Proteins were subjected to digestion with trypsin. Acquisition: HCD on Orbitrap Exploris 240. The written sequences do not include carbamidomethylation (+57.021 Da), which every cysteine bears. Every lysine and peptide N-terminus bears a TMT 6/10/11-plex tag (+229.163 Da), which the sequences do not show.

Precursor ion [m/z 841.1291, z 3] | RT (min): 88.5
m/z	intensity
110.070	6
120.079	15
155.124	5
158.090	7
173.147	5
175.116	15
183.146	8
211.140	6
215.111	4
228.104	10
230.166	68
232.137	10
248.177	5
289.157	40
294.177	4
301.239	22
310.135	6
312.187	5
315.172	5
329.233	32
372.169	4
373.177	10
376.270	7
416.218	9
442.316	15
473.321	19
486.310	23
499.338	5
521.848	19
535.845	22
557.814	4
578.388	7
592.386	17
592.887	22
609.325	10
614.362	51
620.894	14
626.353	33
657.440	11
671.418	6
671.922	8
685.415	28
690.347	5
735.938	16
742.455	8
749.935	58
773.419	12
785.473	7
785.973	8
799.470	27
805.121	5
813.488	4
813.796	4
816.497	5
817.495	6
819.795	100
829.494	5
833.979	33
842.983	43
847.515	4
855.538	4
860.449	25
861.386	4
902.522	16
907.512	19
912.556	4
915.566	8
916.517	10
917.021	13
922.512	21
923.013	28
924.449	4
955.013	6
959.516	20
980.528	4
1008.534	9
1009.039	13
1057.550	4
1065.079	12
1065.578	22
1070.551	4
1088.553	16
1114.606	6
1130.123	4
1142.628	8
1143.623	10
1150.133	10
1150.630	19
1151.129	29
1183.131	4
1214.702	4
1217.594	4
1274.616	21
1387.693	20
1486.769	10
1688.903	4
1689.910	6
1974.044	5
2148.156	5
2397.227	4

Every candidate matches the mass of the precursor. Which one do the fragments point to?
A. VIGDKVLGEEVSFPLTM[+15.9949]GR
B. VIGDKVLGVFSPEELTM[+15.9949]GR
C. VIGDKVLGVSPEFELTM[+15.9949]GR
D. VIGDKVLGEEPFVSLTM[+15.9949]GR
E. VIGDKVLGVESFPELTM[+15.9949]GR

A, which is VIGDKVLGEEVSFPLTM[+15.9949]GR. Number of matched b and y ions: 17 for A, 10 for B, 10 for C, 12 for D and 10 for E.

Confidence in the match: 0.99
Peak identities: 175.116 -> y1, 232.137 -> y2, 690.347 -> y6, 924.449 -> y8, 329.233 -> b1, 442.316 -> b2, 499.338 -> b3, 614.362 -> b4, 486.310 -> b5++, 535.845 -> b6++, 592.386 -> b7++, 620.894 -> b8++, 685.415 -> b9++, 749.935 -> b10++, 799.470 -> b11++, 842.983 -> b12++, 916.517 -> b13++, 158.090 -> y1-NH3, 215.111 -> y2-NH3, 315.172 -> y3-CH4SO, 416.218 -> y4-CH4SO, 626.353 -> y6-CH4SO, 773.419 -> y7-CH4SO, 860.449 -> y8-CH4SO, 959.516 -> y9-CH4SO, 1217.594 -> y11-CH4SO, 1274.616 -> y12-CH4SO, 1387.693 -> y13-CH4SO, 1486.769 -> y14-CH4SO, 1088.553 -> y18-NH3++, 833.979 -> b12-H2O++, 907.512 -> b13-H2O++, 301.239 -> a1, 819.795 -> p-CH4SO+++, 294.177 -> PLT-H2O internal, 312.187 -> PLT internal, 120.079 -> immonium F, 230.166 -> cleaved tag, 592.887 -> b7++ 13C, 917.021 -> b13++ 13C